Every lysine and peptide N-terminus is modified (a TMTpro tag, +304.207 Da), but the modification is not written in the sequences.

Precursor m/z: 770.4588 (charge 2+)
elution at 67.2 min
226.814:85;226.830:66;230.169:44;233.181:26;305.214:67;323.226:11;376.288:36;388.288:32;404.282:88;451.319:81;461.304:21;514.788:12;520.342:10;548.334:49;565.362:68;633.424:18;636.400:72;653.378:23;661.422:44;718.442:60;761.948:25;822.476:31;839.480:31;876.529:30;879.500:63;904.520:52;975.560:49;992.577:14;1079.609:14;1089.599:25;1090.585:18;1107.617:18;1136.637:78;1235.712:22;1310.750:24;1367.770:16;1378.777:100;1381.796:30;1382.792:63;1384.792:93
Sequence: VGSLGWANK
Confidence: high
Calculated mass: 1538.9066 Da
Precursor error: -2.3 ppm
Cleavages seen: 8 of 8
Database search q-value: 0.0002
Precursor neutral mass: 1538.903 Da
Fragment assignments: [(451.32, "y1 +K"), (565.36, "y2 +N"), (636.40, "y3 +A"), (822.48, "y4 +W"), (879.50, "y5 +G"), (992.58, "y6 +L"), (1079.61, "y7 +S"), (1136.64, "y8 +G"), (404.28, "b1 +V"), (461.30, "b2 +G"), (548.33, "b3 +S"), (661.42, "b4 +L"), (718.44, "b5 +G"), (904.52, "b6 +W"), (975.56, "b7 +A"), (1089.60, "b8 +N"), (376.29, "a1"), (520.34, "a3"), (633.42, "a4"), (876.53, "a6"), (761.95, "p-NH3++"), (305.21, "intact tag")]

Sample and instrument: Digestion enzyme: trypsin. Mass spectrometer: Orbitrap Fusion Lumos.